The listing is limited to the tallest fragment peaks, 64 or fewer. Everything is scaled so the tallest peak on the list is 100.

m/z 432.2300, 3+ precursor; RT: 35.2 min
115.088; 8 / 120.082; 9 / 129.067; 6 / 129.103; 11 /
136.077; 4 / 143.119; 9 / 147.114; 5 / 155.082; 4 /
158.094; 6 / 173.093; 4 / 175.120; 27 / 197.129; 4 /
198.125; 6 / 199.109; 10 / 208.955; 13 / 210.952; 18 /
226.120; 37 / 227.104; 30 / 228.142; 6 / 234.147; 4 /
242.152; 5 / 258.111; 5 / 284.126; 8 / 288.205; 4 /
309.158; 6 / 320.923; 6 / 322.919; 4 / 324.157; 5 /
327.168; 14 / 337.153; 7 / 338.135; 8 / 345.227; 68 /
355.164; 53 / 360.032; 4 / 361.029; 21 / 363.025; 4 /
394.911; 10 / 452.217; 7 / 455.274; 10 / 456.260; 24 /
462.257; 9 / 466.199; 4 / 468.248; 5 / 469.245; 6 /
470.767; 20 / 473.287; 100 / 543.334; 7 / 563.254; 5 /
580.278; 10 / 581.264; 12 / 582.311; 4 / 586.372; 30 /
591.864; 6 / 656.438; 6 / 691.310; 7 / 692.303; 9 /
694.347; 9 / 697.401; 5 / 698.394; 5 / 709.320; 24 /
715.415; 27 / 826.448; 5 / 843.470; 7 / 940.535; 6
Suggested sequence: AGPEPQELQGIR
Est. probability: 0.90
Modified residues: none | Chemical formula: C55H91N17O19 | Theoretical neutral mass: 1293.6677 Da | Error: +0.4 ppm | Bond coverage: 10 of 11 | Species: Homo sapiens | Stretches of unproven order: A1-G2
Peak identities: {"129.067": "b_2", "155.082": "int GP", "158.094": "y_1-17", "175.120": "y_1", "198.125": "a_3", "199.109": "int PE-28", "226.120": "b_3", "227.104": "int PE", "242.152": "int LQ", "258.111": "int QE", "284.126": "int GPE", "288.205": "y_2", "324.157": "int PEP", "327.168": "a_4", "337.153": "b_4-18", "345.227": "y_3", "355.164": "b_4", "452.217": "b_5", "455.274": "y_4-18", "456.260": "y_4-17", "462.257": "y_8-17^2", "468.248": "int PQEL", "470.767": "y_8^2", "473.287": "y_4", "563.254": "b_6-17", "580.278": "b_6", "581.264": "int PEPQE", "586.372": "y_5", "691.310": "b_7-18", "694.347": "int PEPQEL", "697.401": "y_6-18", "698.394": "y_6-17", "709.320": "b_7", "715.415": "y_6", "826.448": "y_7-17", "843.470": "y_7", "940.535": "y_8"}

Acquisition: The origin of the sample is Homo sapiens. Proteolysis was carried out with trypsin. Fragmentation: HCD.